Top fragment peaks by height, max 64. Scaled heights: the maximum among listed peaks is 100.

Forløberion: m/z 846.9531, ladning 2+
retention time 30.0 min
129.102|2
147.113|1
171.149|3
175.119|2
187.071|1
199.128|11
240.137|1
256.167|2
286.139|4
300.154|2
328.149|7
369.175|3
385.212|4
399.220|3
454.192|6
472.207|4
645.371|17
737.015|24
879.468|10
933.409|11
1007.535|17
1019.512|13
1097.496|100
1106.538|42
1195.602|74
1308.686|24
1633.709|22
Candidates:
1. VVGEITSGAFSPC[Carbamidomethyl]LKK: fairly high, 90%
Modifications: carbamidomethylation on C13; Theoretical neutral mass: 1691.8916 Da; Share of listed intensity explained: 40%; Cleavages seen: 7 of 15; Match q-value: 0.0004; Protein match: Aminomethyltransferase (CHLRE_03g193750v5, A0A2K3DYI9); Position in protein: 354-369; Order taken from the database: V1-G3, T6-S7, G8-A9, F10-S11, P12-K15
Fragment ions:
- 129.102: y1-H2O
- 147.113: y1
- 171.149: a2
- 256.167: b3
- 286.139: VGE internal
- 300.154: GEI internal
- 385.212: b4
- 399.220: VGEI internal
- 645.371: y5
- 879.468: y7
- 1007.535: y9
- 1195.602: y11
- 1308.686: y12

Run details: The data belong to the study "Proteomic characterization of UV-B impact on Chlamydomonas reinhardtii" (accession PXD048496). Species of origin: Chlamydomonas reinhardtii. Experimental condition: material: cells, membrane-enriched pellet; treatment: UV-B; time: 16 h; medium: High Salt Medium. The protein sample was treated with trypsin for digestion. Spectra were acquired on Q Exactive HF.